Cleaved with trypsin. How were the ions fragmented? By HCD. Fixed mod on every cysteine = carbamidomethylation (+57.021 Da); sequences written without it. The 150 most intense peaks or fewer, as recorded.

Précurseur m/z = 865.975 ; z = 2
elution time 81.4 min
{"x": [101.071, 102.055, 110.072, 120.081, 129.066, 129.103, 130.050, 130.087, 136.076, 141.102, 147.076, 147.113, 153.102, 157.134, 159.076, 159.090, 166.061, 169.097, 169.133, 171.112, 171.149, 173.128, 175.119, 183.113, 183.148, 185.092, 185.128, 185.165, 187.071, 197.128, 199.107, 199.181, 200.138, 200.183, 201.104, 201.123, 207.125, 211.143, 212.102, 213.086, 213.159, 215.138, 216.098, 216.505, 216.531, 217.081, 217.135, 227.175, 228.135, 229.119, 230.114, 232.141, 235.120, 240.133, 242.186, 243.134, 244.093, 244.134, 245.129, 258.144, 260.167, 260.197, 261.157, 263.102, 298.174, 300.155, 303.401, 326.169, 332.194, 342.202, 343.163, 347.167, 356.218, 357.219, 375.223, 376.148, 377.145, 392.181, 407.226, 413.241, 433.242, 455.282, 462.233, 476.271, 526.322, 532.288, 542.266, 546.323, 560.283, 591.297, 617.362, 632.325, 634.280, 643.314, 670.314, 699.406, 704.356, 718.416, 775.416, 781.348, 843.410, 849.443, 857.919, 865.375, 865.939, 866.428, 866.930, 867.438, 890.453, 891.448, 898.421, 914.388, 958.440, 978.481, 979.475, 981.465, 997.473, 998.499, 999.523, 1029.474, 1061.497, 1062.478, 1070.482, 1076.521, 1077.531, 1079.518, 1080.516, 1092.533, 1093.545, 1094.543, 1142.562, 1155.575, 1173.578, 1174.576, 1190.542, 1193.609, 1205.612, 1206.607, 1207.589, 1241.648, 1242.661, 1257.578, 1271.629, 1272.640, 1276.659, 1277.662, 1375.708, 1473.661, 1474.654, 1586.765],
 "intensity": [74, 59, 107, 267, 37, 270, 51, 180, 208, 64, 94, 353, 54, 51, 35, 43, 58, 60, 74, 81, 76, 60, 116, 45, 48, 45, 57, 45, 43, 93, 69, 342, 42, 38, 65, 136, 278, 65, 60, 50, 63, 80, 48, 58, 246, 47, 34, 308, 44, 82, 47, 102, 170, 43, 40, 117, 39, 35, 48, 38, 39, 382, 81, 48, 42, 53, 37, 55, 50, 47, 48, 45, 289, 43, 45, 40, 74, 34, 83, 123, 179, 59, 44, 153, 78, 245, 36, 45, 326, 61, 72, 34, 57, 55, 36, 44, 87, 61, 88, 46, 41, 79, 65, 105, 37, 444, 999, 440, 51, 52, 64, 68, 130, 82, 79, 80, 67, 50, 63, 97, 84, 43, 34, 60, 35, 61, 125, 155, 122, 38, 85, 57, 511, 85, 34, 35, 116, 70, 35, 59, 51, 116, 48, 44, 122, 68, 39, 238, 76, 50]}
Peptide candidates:
  IIEVAINEMTAITGQK | confident
Modifications: none | Theoretical neutral mass: 1729.9284 Da | Cleavages seen: 13 of 15 | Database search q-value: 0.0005 | Stretches of unproven order: G14-Q15
Interpreted peaks:
147.11: y1
199.18: a2
227.18: b2
356.22: b3
129.10: y1-H2O
130.09: y1-NH3
433.24: y4
1092.53: y10
413.24: int(IEVA)
1276.66: y12
1093.55: y10 M+1
1205.61: y11
978.48: y9
849.44: y8
526.32: b5
101.07: imm(Q)
617.36: y6
1206.61: y11 M+1
1277.66: y12 M+1
718.42: y7
102.06: imm(E)
455.28: b4
300.16: int(EVA)
332.19: y3
342.20: int(IEV)
546.32: y5
357.22: b3 M+1
1375.71: y13
200.18: a2 M+1
258.14: y2-NH3
1094.54: y10 M+2